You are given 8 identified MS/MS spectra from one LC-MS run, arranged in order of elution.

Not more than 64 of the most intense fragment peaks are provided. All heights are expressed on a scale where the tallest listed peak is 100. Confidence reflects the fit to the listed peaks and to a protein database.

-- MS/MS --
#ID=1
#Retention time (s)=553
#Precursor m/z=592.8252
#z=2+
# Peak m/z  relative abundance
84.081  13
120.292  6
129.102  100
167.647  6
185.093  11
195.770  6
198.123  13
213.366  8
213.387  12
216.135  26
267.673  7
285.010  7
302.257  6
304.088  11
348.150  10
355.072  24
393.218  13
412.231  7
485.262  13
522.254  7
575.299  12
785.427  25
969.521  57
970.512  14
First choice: SKPSPIYHQK
ID confidence: probable
Error: +0.8 ppm
Matched intensity: 67%
Bonds covered: 4 of 9
Fragment matches:
- immonium K-NH3, 84.08
- y1-H2O+, 129.10
- b2-H2O+, 198.12
- b2+, 216.14
- y6++, 393.22
- y3+, 412.23
- y8++, 485.26
- y4+, 575.30
- y6+, 785.43
- y8+, 969.52

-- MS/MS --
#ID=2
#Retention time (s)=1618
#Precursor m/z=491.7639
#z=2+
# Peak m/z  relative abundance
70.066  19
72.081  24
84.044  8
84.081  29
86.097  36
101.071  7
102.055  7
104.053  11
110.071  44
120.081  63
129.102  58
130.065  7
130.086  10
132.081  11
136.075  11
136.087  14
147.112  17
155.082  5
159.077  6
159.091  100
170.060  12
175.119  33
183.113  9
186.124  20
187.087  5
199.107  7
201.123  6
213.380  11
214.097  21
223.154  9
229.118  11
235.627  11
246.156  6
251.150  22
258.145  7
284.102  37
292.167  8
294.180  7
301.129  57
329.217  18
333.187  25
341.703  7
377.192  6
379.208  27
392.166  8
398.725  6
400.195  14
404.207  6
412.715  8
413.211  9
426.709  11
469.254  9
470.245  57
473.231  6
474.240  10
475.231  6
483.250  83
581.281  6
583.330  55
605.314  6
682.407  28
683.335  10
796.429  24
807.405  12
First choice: WNVLHSAR
ID confidence: secure
Error: -1.2 ppm
Matched intensity: 52%
Bonds covered: 7 of 7
Fragment matches:
- immonium V, 72.08
- immonium L/I, 86.10
- immonium H, 110.07
- internal SA, 159.08
- immonium W, 159.09
- y1+, 175.12
- internal LH-CO, 223.15
- y4++, 235.63
- y2+, 246.16
- internal LH, 251.15
- b2-NH3+, 284.10
- y5++, 292.17
- b2+, 301.13
- y3+, 333.19
- y6++, 341.70
- y7++, 398.73
- b3+, 400.20
- y4+, 470.25
- prec-NH3++, 483.25
- y5+, 583.33

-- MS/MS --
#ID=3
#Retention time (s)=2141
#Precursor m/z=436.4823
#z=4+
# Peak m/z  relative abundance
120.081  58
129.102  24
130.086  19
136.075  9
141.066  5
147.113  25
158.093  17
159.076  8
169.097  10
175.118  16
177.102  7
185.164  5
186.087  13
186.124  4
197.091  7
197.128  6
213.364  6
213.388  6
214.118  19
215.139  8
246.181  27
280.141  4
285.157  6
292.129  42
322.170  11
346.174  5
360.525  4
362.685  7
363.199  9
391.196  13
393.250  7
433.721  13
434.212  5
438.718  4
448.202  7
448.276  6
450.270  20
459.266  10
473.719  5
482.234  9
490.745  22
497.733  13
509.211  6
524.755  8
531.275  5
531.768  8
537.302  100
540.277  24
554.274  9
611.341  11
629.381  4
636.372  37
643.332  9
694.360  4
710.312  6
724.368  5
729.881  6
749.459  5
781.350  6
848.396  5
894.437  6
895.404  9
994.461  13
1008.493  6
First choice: VNAAHDKEEIVSGFVK
ID confidence: secure
Error: +0.1 ppm
Matched intensity: 62%
Bonds covered: 10 of 15
Fragment matches:
- immonium F, 120.08
- y1-H2O+, 129.10
- y1-NH3+, 130.09
- y1+, 147.11
- internal NA-CO, 158.09
- internal NA, 186.09
- a2+, 186.12
- b2-NH3+, 197.09
- y3++, 197.13
- b2+, 214.12
- y2+, 246.18
- internal AAH, 280.14
- b3+, 285.16
- internal SGF, 292.13
- internal VSGF, 391.20
- y3+, 393.25
- y4+, 450.27
- b9++, 497.73
- y5+, 537.30
- b10++, 554.27
- y6+, 636.37
- y12++, 694.36
- y13++, 729.88
- y7+, 749.46
- b8-NH3+, 848.40
- b9+, 994.46

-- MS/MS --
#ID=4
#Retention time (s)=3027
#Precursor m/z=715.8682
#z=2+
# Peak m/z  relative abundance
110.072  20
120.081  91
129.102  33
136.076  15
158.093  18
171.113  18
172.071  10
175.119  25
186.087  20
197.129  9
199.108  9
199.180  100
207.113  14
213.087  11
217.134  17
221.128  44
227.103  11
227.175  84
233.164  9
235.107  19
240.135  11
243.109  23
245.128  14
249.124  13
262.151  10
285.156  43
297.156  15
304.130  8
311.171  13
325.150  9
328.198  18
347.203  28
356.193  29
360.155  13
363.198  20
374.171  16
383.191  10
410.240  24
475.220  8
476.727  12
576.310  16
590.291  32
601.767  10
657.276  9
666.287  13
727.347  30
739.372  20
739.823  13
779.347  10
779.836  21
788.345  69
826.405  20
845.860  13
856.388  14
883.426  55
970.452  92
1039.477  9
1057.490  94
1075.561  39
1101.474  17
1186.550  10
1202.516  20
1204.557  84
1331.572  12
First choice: LLFSSGSYNVTSR
ID confidence: secure
Error: +1.2 ppm
Matched intensity: 49%
Bonds covered: 10 of 12
Fragment matches:
- immonium F, 120.08
- immonium Y, 136.08
- y1-NH3+, 158.09
- y1+, 175.12
- a2+, 199.18
- internal FS-CO, 207.11
- b2+, 227.18
- internal FS, 235.11
- y2+, 262.15
- y3+, 363.20
- y9-H2O++, 476.73
- y5+, 576.31
- y6+, 739.37
- y7+, 826.41
- y8+, 883.43
- y9+, 970.45
- y10-H2O+, 1039.48
- y10+, 1057.49
- y11-H2O+, 1186.55
- y11+, 1204.56
Another precursor seems to contribute: LGNAVDPFETMNEHGADATR/3 at m/z 715.66, with b2+ 171.11, b3+ 285.16, y3+ 347.20, b4+ 356.19, y6+ 590.29, y7+ 727.35, y8+ 856.39, y10+ 1101.47, y11+ 1202.52, y12+ 1331.57

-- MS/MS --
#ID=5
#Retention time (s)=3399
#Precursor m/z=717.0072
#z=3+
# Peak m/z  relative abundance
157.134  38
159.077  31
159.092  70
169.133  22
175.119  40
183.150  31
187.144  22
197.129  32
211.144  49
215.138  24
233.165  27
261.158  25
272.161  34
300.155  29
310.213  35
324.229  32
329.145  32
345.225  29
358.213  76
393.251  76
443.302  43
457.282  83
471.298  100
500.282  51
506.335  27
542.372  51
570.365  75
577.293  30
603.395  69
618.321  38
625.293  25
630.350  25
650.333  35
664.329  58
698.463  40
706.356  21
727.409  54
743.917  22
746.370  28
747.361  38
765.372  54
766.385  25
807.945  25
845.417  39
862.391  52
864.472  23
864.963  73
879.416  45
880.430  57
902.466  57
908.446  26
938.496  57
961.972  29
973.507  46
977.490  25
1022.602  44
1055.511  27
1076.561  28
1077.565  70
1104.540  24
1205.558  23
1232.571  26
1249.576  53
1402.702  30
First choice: KLNQWGSYFYDESADVAR
ID confidence: probable
Error: +4.0 ppm
Matched intensity: 11%
Bonds covered: 6 of 17
Fragment matches:
- immonium W, 159.09
- y1+, 175.12
- y3+, 345.23
- y6+, 618.32
- y7+, 747.36
- y8+, 862.39
- b8+, 977.49

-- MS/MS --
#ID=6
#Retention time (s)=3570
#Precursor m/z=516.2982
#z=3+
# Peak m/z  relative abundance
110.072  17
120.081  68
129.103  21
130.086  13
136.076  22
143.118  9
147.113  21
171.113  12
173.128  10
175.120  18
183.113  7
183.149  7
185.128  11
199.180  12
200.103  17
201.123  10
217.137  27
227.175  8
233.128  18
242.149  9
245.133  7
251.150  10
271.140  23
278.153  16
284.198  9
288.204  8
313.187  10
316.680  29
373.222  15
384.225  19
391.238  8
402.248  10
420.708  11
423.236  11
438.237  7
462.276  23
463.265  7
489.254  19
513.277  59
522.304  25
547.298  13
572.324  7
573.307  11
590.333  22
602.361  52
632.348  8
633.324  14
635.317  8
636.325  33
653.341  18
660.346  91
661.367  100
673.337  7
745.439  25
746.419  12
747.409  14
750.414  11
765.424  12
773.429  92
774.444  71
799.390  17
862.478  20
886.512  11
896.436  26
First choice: IRQDFLIAQALMK
ID confidence: secure
Error: +1.7 ppm
Matched intensity: 53%
Bonds covered: 9 of 12
Fragment matches:
- immonium F, 120.08
- y1-H2O+, 129.10
- y1-NH3+, 130.09
- y1+, 147.11
- internal IA, 185.13
- internal LI-CO, 199.18
- internal AQ, 200.10
- internal LM-CO, 217.14
- internal LI, 227.18
- internal LM, 245.13
- internal AQA, 271.14
- y2+, 278.15
- internal IAQ, 313.19
- internal IAQA, 384.23
- y3+, 391.24
- y4+, 462.28
- b4+, 513.28
- y5-NH3+, 573.31
- y5+, 590.33
- a5+, 632.35
- b5+, 660.35
- y6+, 661.37
- a6+, 745.44
- b6+, 773.43
- b7+, 886.51
Another precursor seems to contribute: HITAVMPYFGWAR/3 at m/z 516.93, with y1+ 175.12, b2+ 251.15, b4+ 423.24, y4+ 489.25, b5+ 522.30, y5+ 636.33, b6+ 653.34, y6+ 799.39, y7+ 896.44

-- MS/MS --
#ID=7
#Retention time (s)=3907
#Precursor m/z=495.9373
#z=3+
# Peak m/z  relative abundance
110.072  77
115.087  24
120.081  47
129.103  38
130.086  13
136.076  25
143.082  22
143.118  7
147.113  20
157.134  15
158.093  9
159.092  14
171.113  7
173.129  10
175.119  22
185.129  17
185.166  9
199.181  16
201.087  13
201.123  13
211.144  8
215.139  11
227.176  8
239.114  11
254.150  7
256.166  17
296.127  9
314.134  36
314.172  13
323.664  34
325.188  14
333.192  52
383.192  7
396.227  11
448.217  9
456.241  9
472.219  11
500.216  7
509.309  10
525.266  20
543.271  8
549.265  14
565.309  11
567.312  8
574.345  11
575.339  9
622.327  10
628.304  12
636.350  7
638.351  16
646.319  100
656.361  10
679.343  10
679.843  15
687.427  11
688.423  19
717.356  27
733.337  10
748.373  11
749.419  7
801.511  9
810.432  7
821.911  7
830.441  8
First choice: AALAELSLAPTDWK
ID confidence: secure
Error: +1.7 ppm
Matched intensity: 47%
Bonds covered: 10 of 13
Fragment matches:
- a2+, 115.09
- y1-H2O+, 129.10
- y1-NH3+, 130.09
- b2+, 143.08
- y1+, 147.11
- immonium W, 159.09
- b3+, 256.17
- internal PTD-H2O, 296.13
- internal PTD, 314.13
- internal LAE, 314.17
- y5++, 323.66
- y2+, 333.19
- y3+, 448.22
- b5+, 456.24
- internal PTDW, 500.22
- y4+, 549.27
- y5-H2O+, 628.30
- b7-H2O+, 638.35
- y5+, 646.32
- b7+, 656.36
- y6+, 717.36
- y7+, 830.44

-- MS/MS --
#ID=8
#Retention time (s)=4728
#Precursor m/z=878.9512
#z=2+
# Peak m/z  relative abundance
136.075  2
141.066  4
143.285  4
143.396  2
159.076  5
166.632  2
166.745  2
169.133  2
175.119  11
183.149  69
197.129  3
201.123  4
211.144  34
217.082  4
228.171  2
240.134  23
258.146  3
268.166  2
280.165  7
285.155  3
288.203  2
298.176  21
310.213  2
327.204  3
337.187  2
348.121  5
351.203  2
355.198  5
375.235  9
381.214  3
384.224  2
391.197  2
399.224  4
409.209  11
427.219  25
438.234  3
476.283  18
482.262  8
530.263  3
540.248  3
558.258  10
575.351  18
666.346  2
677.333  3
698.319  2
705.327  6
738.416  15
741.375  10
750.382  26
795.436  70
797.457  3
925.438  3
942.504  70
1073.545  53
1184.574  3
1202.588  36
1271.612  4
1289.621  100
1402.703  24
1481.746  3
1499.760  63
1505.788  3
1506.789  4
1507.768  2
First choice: GTVPLSEMFGYVTSLR
ID confidence: secure
Error: +0.7 ppm
Matched intensity: 91%
Bonds covered: 14 of 15
Fragment matches:
- immonium Y, 136.08
- b2-H2O+, 141.07
- b2+, 159.08
- internal VP-CO, 169.13
- y1+, 175.12
- internal PL-CO, 183.15
- internal VP, 197.13
- internal TV, 201.12
- internal PL, 211.14
- internal SE, 217.08
- b3-H2O+, 240.13
- b3+, 258.15
- internal TVP-H2O, 280.17
- y2+, 288.20
- internal TVP, 298.18
- internal VPL, 310.21
- a4+, 327.20
- b4-H2O+, 337.19
- internal SEM, 348.12
- b4+, 355.20
- y3+, 375.24
- internal PLSE, 427.22
- y4+, 476.28
- internal PLSEM, 558.26
- y5+, 575.35
- b7-H2O+, 666.35
- internal PLSEMF, 705.33
- y6+, 738.42
- y13-H2O++, 741.38
- y13++, 750.38
- y7+, 795.44
- y8+, 942.50
- y9+, 1073.55
- y10-H2O+, 1184.57
- y10+, 1202.59
- y11-H2O+, 1271.61
- y11+, 1289.62
- y12+, 1402.70
- y13-H2O+, 1481.75
- y13+, 1499.76

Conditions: The sample derives from Maribacter sp. MAR_2009_72. The study asks how particle-associated Maribacter strains degrade laminarin without a canonical polysaccharide utilization locus. Maribacter sp. MAR_2009_72 was grown on limiting casamino acids alone or with added laminarin, glucose or galactose, in triplicate cultures, and whole-cell proteomes were compared. Cells pelleted, bead-beating lysis, short SDS-PAGE run, in-gel trypsin digestion, C18 desalting; EASY-nLC 1200 with self-packed C18 column, 85 min gradient, Q Exactive HF data-dependent top 15 acquisition, label-free quantification. Sample details: strain: MAR_2009_72 (DSM 29384); material: cells; medium: HaHa_100V with 0.3 g/L casamino acids; treatment: galactose; dose: 2 g/L; time: harvest at OD600 0.25. Digestion: trypsin. Mass spectrometer Q Exactive HF, fragmentation HCD.